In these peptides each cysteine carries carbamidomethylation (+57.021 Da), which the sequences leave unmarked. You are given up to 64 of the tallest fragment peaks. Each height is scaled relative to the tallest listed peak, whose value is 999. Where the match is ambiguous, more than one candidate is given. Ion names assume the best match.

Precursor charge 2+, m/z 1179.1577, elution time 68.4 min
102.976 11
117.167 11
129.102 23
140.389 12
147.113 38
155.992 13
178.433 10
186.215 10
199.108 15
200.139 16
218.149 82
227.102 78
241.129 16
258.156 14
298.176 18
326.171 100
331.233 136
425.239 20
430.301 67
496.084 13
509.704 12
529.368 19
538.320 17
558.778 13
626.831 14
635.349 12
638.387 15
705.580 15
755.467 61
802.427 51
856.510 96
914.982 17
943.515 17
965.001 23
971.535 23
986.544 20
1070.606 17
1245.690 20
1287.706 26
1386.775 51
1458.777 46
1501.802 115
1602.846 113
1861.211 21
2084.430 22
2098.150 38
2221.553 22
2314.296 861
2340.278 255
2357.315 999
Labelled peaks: y1 +K 147.113, y2 +A 218.149, y3 +L 331.233, y4 +V 430.301, y5 +V 529.368, y7 +PE 755.467, y8 +T 856.510, y9 +D 971.535, y10 +V 1070.606, b2 +TR 258.156, b8 986.544, b11 +TSI 1287.706, b12 +V 1386.775, b13 +D 1501.802, b14 +T 1602.846, b16^2+ +PE 914.982, y1-H2O 129.102, y2-H2O 200.139, b2-NH3 241.129, b11-H2O^2+ 635.349, prec 2357.315, int(PEV) 326.171, int(PEVV) 425.239, int(PEVVL) 538.320
Suggested sequence: TRPEALK[Carbamyl]FTSIVDTPEVVLAK
Confidence in the match: favoured, 80%

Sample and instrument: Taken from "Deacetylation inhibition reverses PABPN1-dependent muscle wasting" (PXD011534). The sample was taken from Mus musculus. Sample details: genotype: PABPN1 knockdown (shRNA); extract: acetyl-lysine peptide enrichment. Protein cleavage by trypsin. The mass spectrometer used for acquisition was Q Exactive.